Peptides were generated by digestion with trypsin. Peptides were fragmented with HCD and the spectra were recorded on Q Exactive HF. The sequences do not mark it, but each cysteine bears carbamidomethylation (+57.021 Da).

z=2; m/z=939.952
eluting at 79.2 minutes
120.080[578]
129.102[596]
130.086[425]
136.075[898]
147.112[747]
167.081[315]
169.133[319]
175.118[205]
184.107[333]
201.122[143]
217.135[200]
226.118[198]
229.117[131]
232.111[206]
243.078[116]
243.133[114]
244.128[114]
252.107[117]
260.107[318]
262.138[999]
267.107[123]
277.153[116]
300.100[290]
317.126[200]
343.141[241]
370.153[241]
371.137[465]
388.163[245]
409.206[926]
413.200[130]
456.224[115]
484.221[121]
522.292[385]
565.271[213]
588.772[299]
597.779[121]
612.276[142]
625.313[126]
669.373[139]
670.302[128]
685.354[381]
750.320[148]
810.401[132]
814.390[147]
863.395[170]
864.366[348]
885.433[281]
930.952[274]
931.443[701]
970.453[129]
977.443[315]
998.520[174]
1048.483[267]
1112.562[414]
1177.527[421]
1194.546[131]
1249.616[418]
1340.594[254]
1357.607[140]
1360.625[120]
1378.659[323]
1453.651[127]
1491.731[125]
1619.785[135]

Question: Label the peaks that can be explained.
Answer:
262.138: y(2)
409.206: y(3)
136.075: imm(Y)
147.112: y(1)
931.443: precursor-NH3++
129.102: y(1)-H2O
120.080: imm(F)
371.137: b(4)-NH3
130.086: y(1)-NH3
1177.527: b(11)-NH3
1249.616: y(10)
1112.562: y(9)
522.292: y(4)
685.354: y(5)
864.366: b(8)-NH3
1378.659: y(11)
260.107: b(2)
977.443: b(9)-NH3
588.772: b(11)-H2O++
300.100: b(3)-NH3
885.433: y(7)
930.952: precursor-H2O++
1048.483: b(10)-NH3
1340.594: b(12)-NH3
388.163: b(4)
370.153: b(4)-H2O
232.111: a(2)
317.126: b(3)
998.520: y(8)
750.320: b(7)-NH3
814.390: y(6)
612.276: b(6)-H2O
1357.607: b(12)
1619.785: y(14)
810.401: y(14)++
1194.546: b(11)
670.302: b(12)-H2O++
1453.651: b(13)-NH3
625.313: y(10)++
1491.731: y(12)
267.107: int(EH)
484.221: b(5)-NH3
597.779: b(11)++
252.107: int(HN)
243.078: b(2)-NH3
277.153: int(YL)
243.133: int(IE)
244.128: y(2)-H2O

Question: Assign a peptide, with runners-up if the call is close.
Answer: QMGAIEHNLAEYLFDK [99%]

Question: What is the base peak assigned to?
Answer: m/z 262.138 is assigned as y(2), that is, the last 2 residues (DK), charge 1+.

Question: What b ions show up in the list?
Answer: b2, b3, b4, b11 and b12.